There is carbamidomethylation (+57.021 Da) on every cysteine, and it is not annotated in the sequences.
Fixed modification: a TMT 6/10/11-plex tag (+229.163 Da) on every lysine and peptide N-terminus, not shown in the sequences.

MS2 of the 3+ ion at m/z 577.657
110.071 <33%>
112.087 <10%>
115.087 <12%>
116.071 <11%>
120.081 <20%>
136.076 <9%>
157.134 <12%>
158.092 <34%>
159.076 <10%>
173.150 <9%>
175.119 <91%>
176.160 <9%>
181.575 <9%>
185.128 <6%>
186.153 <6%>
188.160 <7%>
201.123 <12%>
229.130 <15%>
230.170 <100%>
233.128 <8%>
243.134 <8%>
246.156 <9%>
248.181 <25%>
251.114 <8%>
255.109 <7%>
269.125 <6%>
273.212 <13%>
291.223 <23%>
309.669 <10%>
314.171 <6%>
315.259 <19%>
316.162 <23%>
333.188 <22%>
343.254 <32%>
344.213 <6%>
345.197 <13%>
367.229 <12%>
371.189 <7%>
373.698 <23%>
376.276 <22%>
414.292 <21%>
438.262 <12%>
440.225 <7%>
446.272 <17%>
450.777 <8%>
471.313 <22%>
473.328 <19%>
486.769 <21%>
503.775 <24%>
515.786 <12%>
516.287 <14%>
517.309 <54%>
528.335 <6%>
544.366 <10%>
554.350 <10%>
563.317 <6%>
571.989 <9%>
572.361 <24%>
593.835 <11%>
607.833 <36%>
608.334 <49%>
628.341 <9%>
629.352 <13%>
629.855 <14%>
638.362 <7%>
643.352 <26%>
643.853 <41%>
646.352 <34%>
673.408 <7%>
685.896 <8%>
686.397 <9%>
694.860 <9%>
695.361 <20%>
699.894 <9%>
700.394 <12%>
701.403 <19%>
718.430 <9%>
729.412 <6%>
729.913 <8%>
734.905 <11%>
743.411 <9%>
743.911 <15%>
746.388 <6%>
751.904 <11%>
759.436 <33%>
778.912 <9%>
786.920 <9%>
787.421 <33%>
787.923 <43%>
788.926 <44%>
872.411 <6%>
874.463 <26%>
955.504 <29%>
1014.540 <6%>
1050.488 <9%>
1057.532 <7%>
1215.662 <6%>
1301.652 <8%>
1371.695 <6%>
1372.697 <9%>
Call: LAGTERDLEAISAR
How sure: near certain, 99%
Modified residues: only the fixed ones
Chemical formula: C70[13C]4H128N21[15N]O25
Calculated mass: 1729.9526 Da
Matched intensity: 58%
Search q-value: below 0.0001
Protein match: Spectrin beta chain (Sptbn2, Q68FG2)
Position in protein: 1001-1014
Taxon: Mus musculus
Measured neutral mass: 1729.949 Da
Residues the ladder does not order: none
Peak annotations: 175.119 y1+ | 246.156 y2+ | 333.188 y3+ | 446.272 y4+ | 517.309 y5+ | 646.352 y6+ | 759.436 y7+ | 874.463 y8+ | 515.786 y9++ | 694.860 y13++ | 343.254 b1+ | 414.292 b2+ | 471.313 b3+ | 572.361 b4+ | 701.403 b5+ | 486.769 b7++ | 607.833 b9++ | 643.352 b10++ | 699.894 b11++ | 743.411 b12++ | 158.092 y1-NH3+ | 229.130 y2-NH3+ | 316.162 y3-NH3+ | 628.341 y6-H2O+ | 1371.695 y13-NH3+ | 554.350 b4-H2O+ | 955.504 b7-NH3+ | 315.259 a1+ | 544.366 a4+ | 673.408 a5+ | 157.134 internal AI-CO | 159.076 internal GT | 185.128 internal AI | 201.123 internal IS | 243.134 internal LE | 314.171 internal LEA | 112.087 Imm-R-NH3 | 230.170 tag ion | 516.287 y9++ M+1 | 608.334 b9++ M+1 | 643.853 b10++ M+1 | 700.394 b11++ M+1 | 743.911 b12++ M+1 | 1372.697 y13-NH3+ M+1

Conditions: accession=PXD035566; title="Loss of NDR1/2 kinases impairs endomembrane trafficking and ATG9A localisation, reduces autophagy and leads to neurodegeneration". Species sampled: Mus musculus. Sample details: strain: C57BL/6J background; material: hippocampus; time: postnatal day 20; extract: total proteome (phospho-enrichment flow-through), high-pH reversed-phase fraction; tmt mix: 5 control and 5 Ndr1/2 double knockout hippocampi; fraction: high-pH fraction 4. Protein digestion was performed with trypsin. The mass spectrometer used was Orbitrap Eclipse, with HCD as the fragmentation method.